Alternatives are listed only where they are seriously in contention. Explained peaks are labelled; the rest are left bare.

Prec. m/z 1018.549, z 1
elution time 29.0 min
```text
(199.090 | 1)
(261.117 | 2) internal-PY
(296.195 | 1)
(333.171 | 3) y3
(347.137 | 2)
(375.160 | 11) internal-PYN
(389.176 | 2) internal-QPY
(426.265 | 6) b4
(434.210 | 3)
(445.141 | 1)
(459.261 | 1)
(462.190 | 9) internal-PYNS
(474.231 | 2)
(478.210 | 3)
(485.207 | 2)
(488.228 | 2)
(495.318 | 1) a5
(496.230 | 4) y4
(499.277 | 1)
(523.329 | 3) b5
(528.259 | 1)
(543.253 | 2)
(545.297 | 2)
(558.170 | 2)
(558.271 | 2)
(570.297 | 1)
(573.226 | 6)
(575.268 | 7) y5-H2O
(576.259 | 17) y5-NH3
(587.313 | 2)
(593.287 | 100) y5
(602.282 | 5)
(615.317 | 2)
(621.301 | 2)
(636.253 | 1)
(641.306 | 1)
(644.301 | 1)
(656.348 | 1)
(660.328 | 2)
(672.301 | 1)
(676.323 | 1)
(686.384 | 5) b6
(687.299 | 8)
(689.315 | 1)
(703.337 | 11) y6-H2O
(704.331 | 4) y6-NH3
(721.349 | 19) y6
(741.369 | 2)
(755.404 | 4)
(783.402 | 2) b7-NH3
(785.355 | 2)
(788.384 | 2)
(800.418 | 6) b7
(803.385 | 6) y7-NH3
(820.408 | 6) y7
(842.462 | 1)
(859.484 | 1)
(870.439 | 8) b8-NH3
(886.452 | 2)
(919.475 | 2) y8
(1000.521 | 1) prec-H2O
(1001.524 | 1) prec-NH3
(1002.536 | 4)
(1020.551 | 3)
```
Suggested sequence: VVVQPYNSL (99%)
PTMs: none
Formula: C47H75N11O14
Neutral mass: 1017.542 Da
Order taken from the database: S8-L9

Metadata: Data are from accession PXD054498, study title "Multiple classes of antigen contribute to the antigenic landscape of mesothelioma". Organism: Homo sapiens. Recorded for this sample: material: pleural effusion cells; clinical group: epithelioid malignant pleural mesothelioma; extract: HLA class I peptides (W6/32 immunoprecipitation). Which protease was used? None; the peptides were measured undigested. Instrument | Bruker Daltonics timsTOF series.